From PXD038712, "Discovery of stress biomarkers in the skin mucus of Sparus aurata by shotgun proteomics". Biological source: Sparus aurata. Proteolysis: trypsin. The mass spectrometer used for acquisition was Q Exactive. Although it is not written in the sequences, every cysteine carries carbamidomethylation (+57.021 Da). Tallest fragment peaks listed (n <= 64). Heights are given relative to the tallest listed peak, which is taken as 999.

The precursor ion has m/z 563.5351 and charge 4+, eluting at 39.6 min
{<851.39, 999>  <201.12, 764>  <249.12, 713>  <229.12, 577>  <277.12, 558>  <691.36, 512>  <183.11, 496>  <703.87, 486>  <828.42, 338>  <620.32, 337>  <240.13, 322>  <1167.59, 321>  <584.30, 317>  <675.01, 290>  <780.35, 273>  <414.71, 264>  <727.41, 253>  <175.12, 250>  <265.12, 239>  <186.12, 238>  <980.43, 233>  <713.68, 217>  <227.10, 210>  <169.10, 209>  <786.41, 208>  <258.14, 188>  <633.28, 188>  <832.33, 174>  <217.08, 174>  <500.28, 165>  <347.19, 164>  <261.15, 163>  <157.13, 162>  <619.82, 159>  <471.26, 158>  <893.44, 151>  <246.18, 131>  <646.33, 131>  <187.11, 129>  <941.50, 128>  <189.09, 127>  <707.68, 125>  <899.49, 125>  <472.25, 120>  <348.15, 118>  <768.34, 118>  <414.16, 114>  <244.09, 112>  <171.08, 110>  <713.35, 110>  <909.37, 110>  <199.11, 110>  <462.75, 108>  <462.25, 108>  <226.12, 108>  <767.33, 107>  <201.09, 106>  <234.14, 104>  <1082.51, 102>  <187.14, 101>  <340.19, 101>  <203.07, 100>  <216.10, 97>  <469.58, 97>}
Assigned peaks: a2 = 201.12; GGT internal = 216.10; b2 = 229.12; PAA internal = 240.13; y2-18 = 258.14; PEL internal = 340.19; y3 = 347.19; y8^2 = 414.71; y9-18^2 = 462.25; y9-18^2 isotope = 462.75; y14^3 = 469.58; y9^2 = 471.26; y11^2 = 584.30; y12^2 = 619.82; y6 = 620.32; y13-18^2 = 646.33; y21^3 = 675.01; y7 = 691.36; y14^2 = 703.87; y22^3 = 713.35; y22^3 isotope = 713.68; y8 = 828.42; y9 = 941.50; y11 = 1167.59
Peptide: LDSGGTEGKPAAPELHASSVAEK (confidence 0.90)
Elemental formula: C95H155N27O36; Error: -0.7 ppm; Protein: Uncharacterized LOC115594137 (si:dkey-250d21.1, A0A671VPK0); Neutral mass: 2250.111 Da; Residues whose order the peaks leave open: S3-K9, P10-A11, P13-E14, S18-V20, A21-K23